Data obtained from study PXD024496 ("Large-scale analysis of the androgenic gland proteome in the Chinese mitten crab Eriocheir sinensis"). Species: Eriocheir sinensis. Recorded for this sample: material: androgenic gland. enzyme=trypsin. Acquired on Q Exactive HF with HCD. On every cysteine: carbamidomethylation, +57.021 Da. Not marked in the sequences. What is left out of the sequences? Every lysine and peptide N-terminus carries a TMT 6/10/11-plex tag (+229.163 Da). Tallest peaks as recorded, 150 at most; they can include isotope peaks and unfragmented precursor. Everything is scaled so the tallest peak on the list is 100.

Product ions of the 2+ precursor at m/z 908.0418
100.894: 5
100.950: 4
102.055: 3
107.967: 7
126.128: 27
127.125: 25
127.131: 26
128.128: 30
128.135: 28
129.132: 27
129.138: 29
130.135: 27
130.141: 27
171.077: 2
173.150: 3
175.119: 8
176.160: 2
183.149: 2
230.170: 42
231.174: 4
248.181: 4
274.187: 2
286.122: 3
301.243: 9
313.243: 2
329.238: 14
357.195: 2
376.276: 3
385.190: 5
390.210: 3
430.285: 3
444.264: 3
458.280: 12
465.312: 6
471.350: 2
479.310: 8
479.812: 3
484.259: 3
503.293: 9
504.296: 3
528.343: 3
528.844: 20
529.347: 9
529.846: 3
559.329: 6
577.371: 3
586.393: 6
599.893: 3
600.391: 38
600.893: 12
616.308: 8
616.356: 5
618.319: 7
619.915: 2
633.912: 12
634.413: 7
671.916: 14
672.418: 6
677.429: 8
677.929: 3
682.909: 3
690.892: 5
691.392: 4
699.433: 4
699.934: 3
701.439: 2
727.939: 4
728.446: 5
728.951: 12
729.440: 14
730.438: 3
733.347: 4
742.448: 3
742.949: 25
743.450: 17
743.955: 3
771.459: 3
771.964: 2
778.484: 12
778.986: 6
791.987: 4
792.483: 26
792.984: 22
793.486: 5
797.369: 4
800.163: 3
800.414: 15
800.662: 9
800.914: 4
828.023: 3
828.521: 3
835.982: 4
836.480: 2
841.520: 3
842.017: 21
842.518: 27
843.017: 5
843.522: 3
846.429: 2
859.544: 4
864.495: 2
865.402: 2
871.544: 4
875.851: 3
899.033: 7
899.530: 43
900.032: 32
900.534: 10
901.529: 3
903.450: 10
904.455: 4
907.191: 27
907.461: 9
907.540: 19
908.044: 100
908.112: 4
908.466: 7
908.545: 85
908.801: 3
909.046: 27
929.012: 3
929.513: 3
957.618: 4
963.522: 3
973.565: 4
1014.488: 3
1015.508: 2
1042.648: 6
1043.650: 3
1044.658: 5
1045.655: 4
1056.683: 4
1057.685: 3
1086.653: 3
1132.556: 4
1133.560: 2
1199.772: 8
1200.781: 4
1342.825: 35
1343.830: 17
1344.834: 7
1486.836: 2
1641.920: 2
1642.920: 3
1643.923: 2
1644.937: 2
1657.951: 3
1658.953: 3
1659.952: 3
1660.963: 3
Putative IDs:
1. VETGILKPGMVVN	99%
Calculated mass: 1814.0741 Da
Error: -2.8 ppm
Neutral mass: 1814.069 Da
Order taken from the database: G4-I5, P8-G9
Peaks accounted for: {"102.055": "Imm-E", "126.128": "reporter ion", "127.125": "reporter ion", "127.131": "reporter ion", "128.128": "reporter ion", "128.135": "reporter ion", "129.132": "reporter ion", "129.138": "reporter ion", "130.135": "reporter ion", "130.141": "reporter ion", "230.170": "cleaved tag", "231.174": "cleaved tag iso1", "286.122": "int. PGM", "301.243": "a1", "329.238": "b1", "385.190": "int. PGMV", "430.285": "a2", "458.280": "b2", "484.259": "int. PGMVV", "559.329": "b3", "600.391": "b7++", "600.893": "b7++ iso1", "616.308": "y6", "677.429": "b9++", "677.929": "b9++ iso1", "701.439": "a5", "729.440": "b5", "730.438": "b5 iso1", "742.949": "b10++", "743.450": "b10++ iso1", "743.955": "b10++ iso2", "792.483": "b11++", "792.984": "b11++ iso1", "793.486": "b11++ iso2", "842.017": "b12++", "842.518": "b6", "843.522": "b6 iso1", "899.033": "p-H2O++", "899.530": "p-NH3++", "900.032": "p-NH3++ iso1", "900.534": "p-NH3++ iso2", "908.044": "p++", "908.545": "p++ iso1", "909.046": "p++ iso2", "973.565": "y7", "1086.653": "y8", "1199.772": "b7", "1200.781": "b7 iso1", "1486.836": "y12"}